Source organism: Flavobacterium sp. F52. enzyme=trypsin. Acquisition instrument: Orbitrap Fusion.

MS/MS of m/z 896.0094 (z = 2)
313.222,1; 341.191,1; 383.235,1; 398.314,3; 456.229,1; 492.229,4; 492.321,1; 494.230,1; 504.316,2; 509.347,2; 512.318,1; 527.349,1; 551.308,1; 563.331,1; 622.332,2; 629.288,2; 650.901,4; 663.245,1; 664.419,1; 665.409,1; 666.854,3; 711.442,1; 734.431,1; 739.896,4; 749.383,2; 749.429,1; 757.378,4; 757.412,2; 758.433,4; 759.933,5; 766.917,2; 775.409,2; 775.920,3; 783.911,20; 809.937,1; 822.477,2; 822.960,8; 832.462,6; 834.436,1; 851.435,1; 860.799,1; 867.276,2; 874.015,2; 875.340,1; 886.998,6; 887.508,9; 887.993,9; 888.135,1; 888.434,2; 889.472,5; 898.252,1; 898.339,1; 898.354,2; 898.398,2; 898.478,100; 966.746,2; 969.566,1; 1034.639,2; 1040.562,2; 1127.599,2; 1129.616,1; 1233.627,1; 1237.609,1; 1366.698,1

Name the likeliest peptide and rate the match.
1) KLALTHSALVHKTDEK - 0.99

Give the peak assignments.
precursor-NH3²⁺	887.508
b15²⁺	822.960
precursor-H2O²⁺	886.998
y6	757.378
y13²⁺	739.896
y4	492.229
b14²⁺	758.433
y14²⁺	775.409
y9	1040.562
b10	1034.639
y14-NH3²⁺	766.917
y10	1127.599
b5-H2O	509.347
b8	822.477
b14-H2O²⁺	749.429
b3	313.222
b7-NH3	734.431
b5	527.349
b6	664.419

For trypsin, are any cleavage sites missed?
Missed cleavages: 2; C-terminal to K1 and K12.

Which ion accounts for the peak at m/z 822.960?
Assignment for m/z 822.960: b15²⁺, i.e. the first 15 residues (KLALTHSALVHKTDE), charge 2+.